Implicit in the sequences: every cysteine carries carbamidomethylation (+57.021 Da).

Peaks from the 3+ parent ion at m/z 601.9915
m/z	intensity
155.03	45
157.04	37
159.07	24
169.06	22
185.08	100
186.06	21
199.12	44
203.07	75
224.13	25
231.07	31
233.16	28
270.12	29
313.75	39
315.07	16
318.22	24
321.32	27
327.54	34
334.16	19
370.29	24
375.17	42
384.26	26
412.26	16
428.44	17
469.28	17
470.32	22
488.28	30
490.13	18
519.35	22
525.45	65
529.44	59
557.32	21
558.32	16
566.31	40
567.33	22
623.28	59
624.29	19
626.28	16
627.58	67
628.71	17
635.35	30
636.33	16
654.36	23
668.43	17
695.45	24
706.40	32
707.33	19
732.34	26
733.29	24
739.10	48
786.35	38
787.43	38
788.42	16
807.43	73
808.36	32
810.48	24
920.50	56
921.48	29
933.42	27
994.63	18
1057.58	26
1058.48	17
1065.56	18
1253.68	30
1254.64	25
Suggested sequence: DDPSK[+8.0142]PVHLTAFLGYK[+8.0142]
How sure: 99%
PTMs: a heavy SILAC label on K5 and a heavy SILAC label on K16
Precursor error: -0.6 ppm
Share of listed intensity explained: 45%
From protein: Large ribosomal subunit protein uL3 (RPL3, P39023)
Position in protein: 35-50
Taxon: Homo sapiens
Precursor neutral mass: 1802.953 Da
Order not fixed by the main ion series: P6-V7
Ions assigned:
y1: 155.03
a2: 203.07
b2: 231.07
y2: 318.22
y3: 375.17
y4-H2O: 470.32
y4: 488.28
y14+++: 525.45
y9++: 529.44
y11++: 627.58
y5: 635.35
y5 isotope: 636.33
y12++: 695.45
y6: 706.40
y13++: 739.10
y7: 807.43
y7 isotope: 808.36
y8: 920.50
y8 isotope: 921.48
y9: 1057.58
y9 isotope: 1058.48
y11: 1253.68
y11 isotope: 1254.64

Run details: Sampled organism(s): Homo sapiens. Spectra from Orbitrap Fusion. Low-resolution MS/MS; allow 0.5 m/z on fragment masses.